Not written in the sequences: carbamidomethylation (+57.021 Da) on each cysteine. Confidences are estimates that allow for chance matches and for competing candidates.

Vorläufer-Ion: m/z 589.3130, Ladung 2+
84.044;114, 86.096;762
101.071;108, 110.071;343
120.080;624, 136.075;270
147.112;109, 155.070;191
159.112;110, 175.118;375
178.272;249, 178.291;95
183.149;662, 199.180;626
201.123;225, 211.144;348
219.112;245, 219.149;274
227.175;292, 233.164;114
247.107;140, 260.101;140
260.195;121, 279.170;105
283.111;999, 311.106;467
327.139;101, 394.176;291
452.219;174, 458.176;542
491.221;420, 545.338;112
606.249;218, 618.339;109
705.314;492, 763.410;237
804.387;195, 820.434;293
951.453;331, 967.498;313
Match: LIFVVDSNDR
Assignment confidence: 0.99
Theoretical neutral mass: 1176.6139 Da
Precursor error: -2.1 ppm
Precursor neutral mass: 1176.611 Da
Order not fixed by the main ion series: S7-D9
Peaks accounted for:
84.044;114 <?>, 86.096;762 <immonium L/I>
101.071;108 <?>, 110.071;343 <?>
120.080;624 <immonium F>, 136.075;270 <?>
147.112;109 <?>, 155.070;191 <?>
159.112;110 <?>, 175.118;375 <y1>
178.272;249 <?>, 178.291;95 <?>
183.149;662 <?>, 199.180;626 <a2>
201.123;225 <?>, 211.144;348 <?>
219.112;245 <?>, 219.149;274 <?>
227.175;292 <b2>, 233.164;114 <?>
247.107;140 <?>, 260.101;140 <?>
260.195;121 <?>, 279.170;105 <?>
283.111;999 <?>, 311.106;467 <?>
327.139;101 <?>, 394.176;291 <y7-NH3 2+>
452.219;174 <?>, 458.176;542 <?>
491.221;420 <y4>, 545.338;112 <?>
606.249;218 <y5>, 618.339;109 <?>
705.314;492 <y6>, 763.410;237 <?>
804.387;195 <y7>, 820.434;293 <?>
951.453;331 <y8>, 967.498;313 <?>

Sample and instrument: The sample was prepared from Homo sapiens. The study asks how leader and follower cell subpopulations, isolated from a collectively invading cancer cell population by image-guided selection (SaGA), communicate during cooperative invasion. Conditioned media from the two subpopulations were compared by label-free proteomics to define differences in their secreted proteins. Conditioned media from leader and follower cultures; label-free LC-MS/MS proteomics on Orbitrap Fusion Lumos, searched against human UniProtKB/Swiss-Prot. The sample: material: conditioned medium; strain: follower subpopulation. enzyme=trypsin. MS/MS on Thermo Orbitrap Fusion Lumos Tribrid, fragmentation by HCD.